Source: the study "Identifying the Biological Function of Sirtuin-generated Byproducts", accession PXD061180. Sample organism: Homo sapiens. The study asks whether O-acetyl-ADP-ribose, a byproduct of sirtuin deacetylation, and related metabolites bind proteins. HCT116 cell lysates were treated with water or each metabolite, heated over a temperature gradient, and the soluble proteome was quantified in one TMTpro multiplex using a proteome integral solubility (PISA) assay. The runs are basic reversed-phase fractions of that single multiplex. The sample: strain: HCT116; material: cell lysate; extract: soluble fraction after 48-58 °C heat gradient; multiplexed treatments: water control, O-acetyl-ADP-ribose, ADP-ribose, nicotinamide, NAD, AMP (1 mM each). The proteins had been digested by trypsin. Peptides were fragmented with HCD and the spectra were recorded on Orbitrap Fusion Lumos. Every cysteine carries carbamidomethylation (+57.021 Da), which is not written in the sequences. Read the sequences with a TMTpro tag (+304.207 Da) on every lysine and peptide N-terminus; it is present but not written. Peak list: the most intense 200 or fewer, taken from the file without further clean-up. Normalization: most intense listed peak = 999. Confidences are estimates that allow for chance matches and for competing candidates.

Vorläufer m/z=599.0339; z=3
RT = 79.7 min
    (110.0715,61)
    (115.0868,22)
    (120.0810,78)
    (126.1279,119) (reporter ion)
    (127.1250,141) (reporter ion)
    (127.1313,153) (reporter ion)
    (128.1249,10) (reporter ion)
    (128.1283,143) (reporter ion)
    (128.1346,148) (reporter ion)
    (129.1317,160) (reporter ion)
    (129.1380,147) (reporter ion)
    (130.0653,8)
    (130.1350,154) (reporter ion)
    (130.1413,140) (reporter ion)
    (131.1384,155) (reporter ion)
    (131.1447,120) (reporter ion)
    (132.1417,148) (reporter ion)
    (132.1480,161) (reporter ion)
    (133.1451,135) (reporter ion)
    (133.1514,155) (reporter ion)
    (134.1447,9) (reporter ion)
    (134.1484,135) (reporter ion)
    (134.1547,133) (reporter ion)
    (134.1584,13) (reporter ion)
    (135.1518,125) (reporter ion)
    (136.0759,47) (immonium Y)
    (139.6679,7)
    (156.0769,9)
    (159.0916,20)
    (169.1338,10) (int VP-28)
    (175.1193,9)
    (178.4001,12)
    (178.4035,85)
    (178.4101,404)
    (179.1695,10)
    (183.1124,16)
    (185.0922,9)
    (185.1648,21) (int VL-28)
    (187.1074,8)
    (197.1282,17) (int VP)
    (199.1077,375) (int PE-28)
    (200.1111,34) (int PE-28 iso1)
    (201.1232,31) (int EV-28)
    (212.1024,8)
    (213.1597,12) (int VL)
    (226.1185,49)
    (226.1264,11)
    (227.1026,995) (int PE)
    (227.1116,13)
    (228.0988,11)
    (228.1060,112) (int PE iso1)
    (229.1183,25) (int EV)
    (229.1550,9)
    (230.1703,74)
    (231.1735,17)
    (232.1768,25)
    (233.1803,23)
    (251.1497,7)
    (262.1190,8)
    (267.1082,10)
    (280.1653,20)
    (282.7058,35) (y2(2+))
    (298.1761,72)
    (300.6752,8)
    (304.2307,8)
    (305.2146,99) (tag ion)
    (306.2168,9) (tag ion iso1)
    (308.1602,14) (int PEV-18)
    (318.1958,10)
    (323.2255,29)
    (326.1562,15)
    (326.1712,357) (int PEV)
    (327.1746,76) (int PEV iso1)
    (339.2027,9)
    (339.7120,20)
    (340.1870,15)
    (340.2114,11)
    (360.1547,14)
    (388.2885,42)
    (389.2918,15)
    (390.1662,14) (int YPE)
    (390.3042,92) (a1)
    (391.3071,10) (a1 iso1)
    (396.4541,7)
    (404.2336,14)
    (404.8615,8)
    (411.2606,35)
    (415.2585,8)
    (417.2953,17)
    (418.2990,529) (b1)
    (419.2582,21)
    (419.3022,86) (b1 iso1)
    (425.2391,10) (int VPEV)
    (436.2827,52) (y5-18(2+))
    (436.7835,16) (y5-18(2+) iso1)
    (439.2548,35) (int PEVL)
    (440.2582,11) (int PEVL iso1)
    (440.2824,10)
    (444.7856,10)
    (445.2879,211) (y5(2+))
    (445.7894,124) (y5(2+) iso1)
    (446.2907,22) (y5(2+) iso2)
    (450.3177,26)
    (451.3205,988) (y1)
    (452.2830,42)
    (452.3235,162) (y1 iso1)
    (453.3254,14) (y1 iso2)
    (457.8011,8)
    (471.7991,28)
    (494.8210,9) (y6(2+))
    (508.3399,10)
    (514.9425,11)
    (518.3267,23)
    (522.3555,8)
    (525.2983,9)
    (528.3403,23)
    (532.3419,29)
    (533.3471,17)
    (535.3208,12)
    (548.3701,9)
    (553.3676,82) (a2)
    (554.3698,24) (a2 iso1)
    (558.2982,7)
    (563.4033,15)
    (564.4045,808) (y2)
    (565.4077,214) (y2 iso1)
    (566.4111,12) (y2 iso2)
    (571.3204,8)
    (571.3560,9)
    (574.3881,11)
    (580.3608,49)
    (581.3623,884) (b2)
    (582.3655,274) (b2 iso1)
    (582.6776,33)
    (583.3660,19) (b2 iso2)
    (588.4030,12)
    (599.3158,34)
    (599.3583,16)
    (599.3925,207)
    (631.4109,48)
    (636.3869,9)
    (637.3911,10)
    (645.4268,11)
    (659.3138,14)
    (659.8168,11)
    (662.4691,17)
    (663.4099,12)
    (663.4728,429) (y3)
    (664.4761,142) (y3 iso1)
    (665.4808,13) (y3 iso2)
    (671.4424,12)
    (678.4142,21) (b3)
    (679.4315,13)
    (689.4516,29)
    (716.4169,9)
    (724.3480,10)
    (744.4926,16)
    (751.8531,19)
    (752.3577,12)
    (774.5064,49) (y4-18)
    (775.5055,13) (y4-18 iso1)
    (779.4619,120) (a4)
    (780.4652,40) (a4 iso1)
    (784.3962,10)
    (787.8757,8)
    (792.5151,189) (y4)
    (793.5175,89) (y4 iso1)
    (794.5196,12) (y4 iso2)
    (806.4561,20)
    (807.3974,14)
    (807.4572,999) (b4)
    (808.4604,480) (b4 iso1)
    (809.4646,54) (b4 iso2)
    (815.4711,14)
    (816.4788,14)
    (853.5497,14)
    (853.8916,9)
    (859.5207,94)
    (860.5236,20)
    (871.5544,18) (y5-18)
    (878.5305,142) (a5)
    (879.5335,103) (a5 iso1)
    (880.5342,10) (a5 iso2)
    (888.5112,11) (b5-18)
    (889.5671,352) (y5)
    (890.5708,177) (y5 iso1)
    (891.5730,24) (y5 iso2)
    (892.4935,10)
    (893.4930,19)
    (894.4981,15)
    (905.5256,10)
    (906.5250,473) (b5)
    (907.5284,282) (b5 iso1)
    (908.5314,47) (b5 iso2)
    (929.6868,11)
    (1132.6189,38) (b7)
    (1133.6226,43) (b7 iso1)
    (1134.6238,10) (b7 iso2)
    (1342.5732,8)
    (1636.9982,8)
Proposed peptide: LYPEVPEVLK [0.99]
Chemical formula: C73[13C]14H141N13[15N]4O22; Monoisotopic mass: 1794.0788 Da; Mass error: +0.6 ppm; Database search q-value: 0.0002; Protein match: Magnesium-dependent phosphatase 1 (MDP1, Q86V88); Measured neutral mass: 1794.080 Da